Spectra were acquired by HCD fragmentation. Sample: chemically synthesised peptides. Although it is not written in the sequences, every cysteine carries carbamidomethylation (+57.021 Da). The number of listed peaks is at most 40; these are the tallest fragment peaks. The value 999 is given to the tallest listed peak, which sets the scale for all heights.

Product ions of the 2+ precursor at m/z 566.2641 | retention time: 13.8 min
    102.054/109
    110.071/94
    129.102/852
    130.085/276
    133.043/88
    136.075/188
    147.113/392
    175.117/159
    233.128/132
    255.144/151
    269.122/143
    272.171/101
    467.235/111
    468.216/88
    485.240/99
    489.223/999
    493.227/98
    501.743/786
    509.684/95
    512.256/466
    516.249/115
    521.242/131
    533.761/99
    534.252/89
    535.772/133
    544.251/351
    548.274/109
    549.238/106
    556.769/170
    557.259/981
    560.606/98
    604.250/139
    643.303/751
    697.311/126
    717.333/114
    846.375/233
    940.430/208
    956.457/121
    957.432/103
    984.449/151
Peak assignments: y1 = 175.117 | y2 = 272.171 | y4 = 489.223 | y5 = 604.250 | y6 = 717.333 | y7 = 846.375 | y8^2+ = 501.743 | b5 = 643.303 | y2-NH3 = 255.144 | y8-NH3^2+ = 493.227 | b2-NH3 = 269.122 | a1 = 102.054 | prec-H2O^2+ = 557.259 | Imm-C(cam) = 133.043
Candidate sequences:
1. EREIDCGPR [very high]
Formula: C44H74N16O17S
Precursor mass error: -0.2 ppm
Explained intensity: 50%
Bonds covered: 7 of 8
Neutral mass: 1130.514 Da
Order not shown by the fragments: C6-G7